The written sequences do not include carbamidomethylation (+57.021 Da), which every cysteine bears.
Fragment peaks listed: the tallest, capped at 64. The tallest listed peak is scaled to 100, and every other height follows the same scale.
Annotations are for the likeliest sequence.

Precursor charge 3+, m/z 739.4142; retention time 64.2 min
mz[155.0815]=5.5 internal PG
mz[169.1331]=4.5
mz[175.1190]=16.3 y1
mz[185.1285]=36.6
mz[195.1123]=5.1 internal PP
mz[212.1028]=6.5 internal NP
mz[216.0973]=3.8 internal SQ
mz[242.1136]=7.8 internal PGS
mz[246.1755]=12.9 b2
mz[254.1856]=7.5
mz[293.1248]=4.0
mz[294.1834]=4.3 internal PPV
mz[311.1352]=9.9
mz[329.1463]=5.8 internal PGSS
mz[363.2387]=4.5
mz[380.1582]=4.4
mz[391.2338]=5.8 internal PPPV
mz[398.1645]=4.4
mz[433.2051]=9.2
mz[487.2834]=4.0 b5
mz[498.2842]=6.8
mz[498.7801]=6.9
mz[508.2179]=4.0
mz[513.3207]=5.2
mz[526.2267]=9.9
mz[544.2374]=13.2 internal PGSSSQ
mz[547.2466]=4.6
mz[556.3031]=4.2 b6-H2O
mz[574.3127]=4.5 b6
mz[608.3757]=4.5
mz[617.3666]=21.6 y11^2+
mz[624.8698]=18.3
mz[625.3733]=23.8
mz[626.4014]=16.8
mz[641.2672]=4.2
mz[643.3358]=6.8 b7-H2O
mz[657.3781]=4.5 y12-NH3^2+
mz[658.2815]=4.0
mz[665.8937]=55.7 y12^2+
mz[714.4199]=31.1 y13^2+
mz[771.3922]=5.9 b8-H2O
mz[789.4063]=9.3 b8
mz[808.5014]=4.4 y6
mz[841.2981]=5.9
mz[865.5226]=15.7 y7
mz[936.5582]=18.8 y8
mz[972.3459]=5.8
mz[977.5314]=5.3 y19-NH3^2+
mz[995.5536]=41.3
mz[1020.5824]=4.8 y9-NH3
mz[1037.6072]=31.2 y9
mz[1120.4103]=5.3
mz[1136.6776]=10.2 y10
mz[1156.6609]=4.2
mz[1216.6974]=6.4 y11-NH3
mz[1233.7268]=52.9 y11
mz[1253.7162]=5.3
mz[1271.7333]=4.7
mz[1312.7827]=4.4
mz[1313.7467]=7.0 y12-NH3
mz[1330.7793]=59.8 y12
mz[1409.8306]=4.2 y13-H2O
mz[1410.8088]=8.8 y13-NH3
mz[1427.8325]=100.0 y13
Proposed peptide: [Dimethyl:2H(4)]-VNPGSSSQPPPVTAGSLSWK[Dimethyl:2H(4)]R
Estimated probability: 0.90
PTMs: a deuterated dimethyl label on the N-terminus and a deuterated dimethyl label on K20 | Elemental formula: C98H150[2H]8N28O30 | Monoisotopic mass: 2215.2201 Da | Intensity explained: 68% | Cleavages seen: 12 of 20 | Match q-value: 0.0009 | Protein's organism: Mus musculus | Neutral mass: 2215.221 Da

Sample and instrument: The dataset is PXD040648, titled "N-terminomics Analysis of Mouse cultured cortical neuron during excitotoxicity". organism=Mus musculus. Sample conditions: strain: C57BL/6; material: primary cortical neurons (embryonic, 7 days in vitro); medium: neurobasal medium with B27; extract: N-terminal peptide enrichment (TAILS); fraction: fraction 1. The enzyme used for digestion was trypsin. Instrument and fragmentation method: LTQ Orbitrap, HCD.